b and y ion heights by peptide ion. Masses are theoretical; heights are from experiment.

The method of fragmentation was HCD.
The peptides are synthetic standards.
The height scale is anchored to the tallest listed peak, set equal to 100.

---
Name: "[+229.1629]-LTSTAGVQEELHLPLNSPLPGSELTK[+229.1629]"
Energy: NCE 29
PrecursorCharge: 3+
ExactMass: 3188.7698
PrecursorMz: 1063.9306
mass_to_charge: [343.254, 376.276, 444.302, 477.323, 480.782, 531.334, 590.407, 629.366, 632.382, 703.419, 719.450, 748.401, 760.440, 791.456, 804.943, 806.482, 847.998, 853.470, 859.509, 863.504, 910.012, 916.528, 960.556, 967.033, 973.070, 987.567, 1010.549, 1037.591, 1073.640, 1102.112, 1115.618, 1116.610, 1170.693, 1245.652, 1257.725, 1279.705, 1300.692, 1358.736, 1371.768, 1373.745, 1424.269, 1484.852, 1495.795, 1581.905, 1608.879, 1694.989]
h: [6, 11, 3, 6, 5, 2, 6, 1, 4, 8, 3, 100, 10, 22, 59, 3, 8, 4, 22, 4, 6, 7, 62, 8, 3, 13, 11, 1, 3, 3, 10, 10, 36, 30, 16, 1, 1, 52, 12, 2, 2, 4, 15, 77, 10, 6]
annotation: ["b1", "y1", "b2", "y2", "y7++", "b3", "y3", "y10++", "b4", "b5", "y4", "b12++", "b6", "y13++", "b13++", "y5", "y14++", "b14++", "b7", "y6", "b15++", "y15++", "y7", "b16++", "y16++", "b8", "b17++", "y17++", "y8", "y18++", "b19++", "b9", "y9", "b10", "y10", "y22++", "b23++", "b11", "y11", "y24++", "y25++", "y12", "b12", "y13", "b13", "y14"]

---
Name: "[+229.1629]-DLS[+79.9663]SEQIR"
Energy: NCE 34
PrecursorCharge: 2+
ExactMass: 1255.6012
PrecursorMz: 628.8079
mass_to_charge: [175.119, 288.203, 345.197, 416.262, 458.281, 545.304, 632.336, 841.354, 969.413]
h: [100, 18, 68, 36, 18, 14, 36, 5, 7]
annotation: ["y1", "y2", "b1", "y3", "b2", "y4", "y5", "b5", "b6"]

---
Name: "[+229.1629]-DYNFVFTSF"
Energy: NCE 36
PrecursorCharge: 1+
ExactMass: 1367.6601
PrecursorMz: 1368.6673
mass_to_charge: [345.197, 508.260, 622.303, 769.372, 868.440, 1015.509]
h: [37, 23, 100, 73, 29, 8]
annotation: ["b1", "b2", "b3", "b4", "b5", "b6"]

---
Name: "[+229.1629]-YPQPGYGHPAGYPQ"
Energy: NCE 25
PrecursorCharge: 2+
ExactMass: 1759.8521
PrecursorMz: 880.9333
mass_to_charge: [244.129, 393.234, 407.193, 565.285, 618.345, 632.304, 649.330, 677.841, 684.820, 759.372, 807.899, 826.384, 935.482, 992.504, 1129.563, 1143.522, 1297.653, 1354.674, 1368.633, 1517.737]
h: [26, 12, 2, 9, 5, 17, 13, 13, 3, 100, 5, 2, 2, 2, 23, 4, 1, 1, 9, 9]
annotation: ["y2", "b1", "y3", "b8++", "b3", "y6", "b10++", "b11++", "y13++", "b12++", "b13++", "y8", "b6", "b7", "b8", "y11", "b10", "b11", "y13", "b12"]